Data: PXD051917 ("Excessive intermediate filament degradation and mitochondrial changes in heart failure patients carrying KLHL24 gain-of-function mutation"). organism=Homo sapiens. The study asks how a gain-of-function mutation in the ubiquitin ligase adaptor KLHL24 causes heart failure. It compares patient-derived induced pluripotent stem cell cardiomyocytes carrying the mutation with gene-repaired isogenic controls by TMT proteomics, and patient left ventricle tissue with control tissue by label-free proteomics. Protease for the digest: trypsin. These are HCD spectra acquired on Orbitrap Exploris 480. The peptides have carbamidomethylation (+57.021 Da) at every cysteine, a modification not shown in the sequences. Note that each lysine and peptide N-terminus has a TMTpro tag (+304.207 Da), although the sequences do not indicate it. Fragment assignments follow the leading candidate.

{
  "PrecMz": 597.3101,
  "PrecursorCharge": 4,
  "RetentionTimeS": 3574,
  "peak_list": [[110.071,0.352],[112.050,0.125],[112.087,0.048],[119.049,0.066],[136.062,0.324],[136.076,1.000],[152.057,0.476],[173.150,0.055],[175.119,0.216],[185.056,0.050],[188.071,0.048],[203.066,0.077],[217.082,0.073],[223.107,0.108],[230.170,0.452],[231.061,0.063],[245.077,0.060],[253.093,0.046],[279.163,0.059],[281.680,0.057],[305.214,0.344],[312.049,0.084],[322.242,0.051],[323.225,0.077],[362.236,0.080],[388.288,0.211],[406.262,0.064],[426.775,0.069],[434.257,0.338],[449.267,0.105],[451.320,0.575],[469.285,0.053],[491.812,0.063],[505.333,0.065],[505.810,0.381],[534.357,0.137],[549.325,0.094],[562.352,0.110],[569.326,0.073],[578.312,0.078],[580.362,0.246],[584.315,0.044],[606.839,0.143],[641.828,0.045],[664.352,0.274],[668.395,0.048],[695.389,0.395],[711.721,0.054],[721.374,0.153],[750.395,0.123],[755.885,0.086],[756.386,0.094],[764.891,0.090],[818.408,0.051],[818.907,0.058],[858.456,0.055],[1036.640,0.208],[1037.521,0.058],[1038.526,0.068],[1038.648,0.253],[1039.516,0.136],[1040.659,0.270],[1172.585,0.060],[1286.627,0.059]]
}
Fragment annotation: 451.320 -> y1, 580.362 -> y2, 695.389 -> y3, 858.456 -> y4, 362.236 -> b1, 449.267 -> b2, 578.312 -> b3, 505.810 -> b4++, 549.325 -> b5++, 606.839 -> b6++, 664.352 -> b7++, 721.374 -> b8++, 764.891 -> b9++, 562.352 -> y2-H2O, 281.680 -> y2-H2O++, 755.885 -> b9-H2O++, 185.056 -> internal SD-H2O, 203.066 -> internal SD, 217.082 -> internal SE, 231.061 -> internal DD, 245.077 -> internal DE, 750.395 -> internal KSDD, 136.076 -> imm Y, 305.214 -> cleaved tag, 756.386 -> b9-H2O++ isotope
Best hit: GSEKSDDNSYDEK
Estimated confidence: secure
Modified residues: only the fixed ones; Precursor mass error: -0.2 ppm; Matched intensity: 49%; Protein's organism: Homo sapiens; Measured neutral mass: 2385.211 Da